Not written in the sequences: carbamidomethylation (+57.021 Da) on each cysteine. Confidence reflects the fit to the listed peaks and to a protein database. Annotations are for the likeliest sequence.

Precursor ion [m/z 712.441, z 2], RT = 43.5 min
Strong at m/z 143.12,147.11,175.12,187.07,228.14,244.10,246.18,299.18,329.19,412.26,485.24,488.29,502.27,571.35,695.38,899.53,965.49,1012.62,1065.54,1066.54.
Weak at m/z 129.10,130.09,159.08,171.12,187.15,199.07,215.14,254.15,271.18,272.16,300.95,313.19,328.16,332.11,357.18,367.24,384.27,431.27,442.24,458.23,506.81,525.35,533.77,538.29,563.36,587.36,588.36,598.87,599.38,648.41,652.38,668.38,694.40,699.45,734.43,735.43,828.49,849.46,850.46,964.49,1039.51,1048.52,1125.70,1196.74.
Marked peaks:
147.11 → y1
246.18 → y2
571.35 → y5
699.45 → y6
828.49 → y7
899.53 → y8
1012.62 → y9
506.81 → y9^2
1125.70 → y10
563.36 → y10^2
1196.74 → y11
598.87 → y11^2
648.41 → y12^2
228.14 → b3
299.18 → b4
412.26 → b5
525.35 → b6
129.10 → y1-H2O
130.09 → y1-NH3
271.18 → a4
384.27 → a5
329.19 → internal AEK
Suggested sequence: GAVAILAEKPVEVK 99%
Molecular formula: C65H114N16O19
Calculated mass: 1422.8446 Da
Matched intensity: 32%
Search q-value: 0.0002
Order taken from the database: G1-A2, P10-E12

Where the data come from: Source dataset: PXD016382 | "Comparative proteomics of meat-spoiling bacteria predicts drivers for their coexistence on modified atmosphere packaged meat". Recorded for this sample: material: bacterial cells; medium: meat simulation medium; time: exponential growth phase. The digesting enzyme was trypsin. How were the spectra acquired? On Q Exactive HF-X, using HCD.